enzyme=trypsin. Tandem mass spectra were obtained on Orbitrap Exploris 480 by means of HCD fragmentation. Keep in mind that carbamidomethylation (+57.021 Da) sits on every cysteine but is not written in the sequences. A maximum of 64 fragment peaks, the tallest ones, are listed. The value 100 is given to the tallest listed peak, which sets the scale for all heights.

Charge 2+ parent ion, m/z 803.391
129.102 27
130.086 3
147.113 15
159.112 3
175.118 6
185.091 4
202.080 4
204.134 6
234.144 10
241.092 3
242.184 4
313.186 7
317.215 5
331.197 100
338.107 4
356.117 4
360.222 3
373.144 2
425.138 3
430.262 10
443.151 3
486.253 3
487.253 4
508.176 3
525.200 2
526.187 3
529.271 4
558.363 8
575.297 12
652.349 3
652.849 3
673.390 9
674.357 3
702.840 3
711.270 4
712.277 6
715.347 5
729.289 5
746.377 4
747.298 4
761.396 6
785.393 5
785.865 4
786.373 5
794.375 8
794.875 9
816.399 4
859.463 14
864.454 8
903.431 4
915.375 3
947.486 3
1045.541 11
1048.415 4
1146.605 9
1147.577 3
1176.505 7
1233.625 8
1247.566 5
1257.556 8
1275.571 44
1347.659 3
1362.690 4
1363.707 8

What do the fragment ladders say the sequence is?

The precursor m/z of 803.391 at charge 2+ translates to a neutral mass of 1604.767 Da.

Starting from water plus a proton (19.018), the y series reads from the C-terminus:
y1 147.113: +128.095 = K
y2 234.144: +87.031 = S
y3 331.197: +97.053 = P
y4 430.262: +99.065 = V
y5 558.363: +128.101 = K
y6 673.390: +115.027 = D
y7 859.463: +186.073 = W
y8 1045.541: +186.078 = W
y9 1146.605: +101.064 = T
y10 1233.625: +87.020 = S
y11 1347.659: +114.034 = N
Last y ion to whole peptide (MH+): 258.12 = a stretch of undetermined residues

Reading the b ions from the N-terminus, with a proton (1.007) as the start:
b 202.080: +201.073 = a gap that fits N + S (order open)
b 373.144: +171.064 = a gap that fits G + N (order open)
b 747.298: +374.154 = a stretch of undetermined residues
b 1048.415: +301.117 = a gap that fits D + W (order open)
b 1176.505: +128.090 = K
b 1275.571: +99.066 = V
The last b ion falls 312.19 short of MH+ minus water, which corresponds to possibly R + R

b 202.080 plus y 1347.659 differs from the neutral mass plus two protons by 57.04 = G

These steps get as far as [gap 201.073]GNSTWWDKVPSK, leaving the gaps open.

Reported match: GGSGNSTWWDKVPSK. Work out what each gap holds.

GGS weighs 201.075, for the gap of 201.073.
Peptide mass: 1604.758 Da (calculated).

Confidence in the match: firm
Explained peaks:
129.102  y1-H2O
130.086  y1-NH3
147.113  y1
185.091  int PS
202.080  b3
234.144  y2
241.092  b4-H2O
313.186  y3-H2O
331.197  y3
356.117  b5-NH3
373.144  b5
430.262  y4
443.151  b6-NH3
558.363  y5
673.390  y6
702.840  y12^2+
729.289  b8-H2O
746.377  y13^2+
747.298  b8
794.375  precursor-H2O^2+
794.875  precursor-NH3^2+
859.463  y7
915.375  b9-H2O
1045.541  y8
1048.415  b10
1146.605  y9
1176.505  b11
1233.625  y10
1257.556  b12-H2O
1275.571  b12
1347.659  y11